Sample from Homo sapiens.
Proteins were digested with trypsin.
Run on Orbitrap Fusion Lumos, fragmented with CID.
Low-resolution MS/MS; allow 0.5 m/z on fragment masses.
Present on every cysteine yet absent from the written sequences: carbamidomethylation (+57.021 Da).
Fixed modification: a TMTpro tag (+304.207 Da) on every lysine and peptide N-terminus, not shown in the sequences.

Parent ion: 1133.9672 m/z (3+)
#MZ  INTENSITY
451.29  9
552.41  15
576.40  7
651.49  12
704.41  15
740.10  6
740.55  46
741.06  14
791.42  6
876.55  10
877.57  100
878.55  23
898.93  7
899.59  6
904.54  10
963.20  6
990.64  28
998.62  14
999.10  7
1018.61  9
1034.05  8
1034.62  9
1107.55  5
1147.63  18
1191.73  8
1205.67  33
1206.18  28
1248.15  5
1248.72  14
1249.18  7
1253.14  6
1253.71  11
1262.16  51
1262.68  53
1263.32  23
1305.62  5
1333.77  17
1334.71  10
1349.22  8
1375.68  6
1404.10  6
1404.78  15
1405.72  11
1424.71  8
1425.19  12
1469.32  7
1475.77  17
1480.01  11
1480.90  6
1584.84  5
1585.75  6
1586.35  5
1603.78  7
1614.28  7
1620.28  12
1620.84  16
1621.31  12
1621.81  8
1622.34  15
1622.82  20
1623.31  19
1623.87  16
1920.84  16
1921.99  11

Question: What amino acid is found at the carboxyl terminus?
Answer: Lysine, symbol K.

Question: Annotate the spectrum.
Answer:
y1: 451.29
y2: 552.41
y3: 651.49
y5: 877.57
y6: 990.64
y8: 1480.01
y8 2+: 740.55
y11 2+: 898.93
y12 2+: 963.20
y13 2+: 998.62
y14 2+: 1034.05
y16 2+: 1191.73
y17 2+: 1248.72
y19 2+: 1349.22
y21 2+: 1469.32
b3: 576.40
b4: 704.41
b5: 791.42
b6: 904.54
b7: 1018.61
b8: 1147.63
b9: 1333.77
b10: 1404.78
b11: 1475.77
b12: 1603.78
b15: 1920.84
b17 2+: 1205.67
b18 2+: 1262.68
b21 2+: 1425.19
b12-H2O: 1585.75
b18-H2O 2+: 1253.14
a6: 876.55
y5 iso1: 878.55
b9 iso1: 1334.71
b10 iso1: 1405.72
y8 iso1: 1480.90
b15 iso1: 1921.99

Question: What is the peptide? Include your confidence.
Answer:
#1 SALQSINEWAAQTTDGKLPEVTK (0.99)

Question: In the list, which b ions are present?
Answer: b3, b4, b5, b6, b7, b8, b9, b10, b11, b12, b15, b17, b18 and b21.

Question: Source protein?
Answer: Serpin H1 (SERPINH1, P50454), residues 168 to 190.

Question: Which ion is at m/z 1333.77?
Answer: m/z 1333.77 is due to b9, that is, the first 9 residues (SALQSINEW), charge 1+.

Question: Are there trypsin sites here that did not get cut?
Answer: 1, after K17.